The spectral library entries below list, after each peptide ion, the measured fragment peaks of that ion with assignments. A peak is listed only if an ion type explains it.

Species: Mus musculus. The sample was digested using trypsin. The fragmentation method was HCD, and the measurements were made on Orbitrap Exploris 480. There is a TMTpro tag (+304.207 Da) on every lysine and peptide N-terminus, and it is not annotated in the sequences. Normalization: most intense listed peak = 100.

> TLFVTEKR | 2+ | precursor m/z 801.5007
175.120: 89 y1
305.216: 33 intact tag
378.269: 14 a1
406.263: 54 b1
519.348: 29 b2
590.399: 15 y2-NH3
607.423: 100 y2
666.418: 35 b3
765.487: 36 b4
792.990: 61 parent-NH3(2+)
837.518: 23 y4
866.535: 25 b5
936.585: 28 y5
995.576: 18 b6
1083.655: 35 y6
1196.735: 30 y7
P(correct): 99%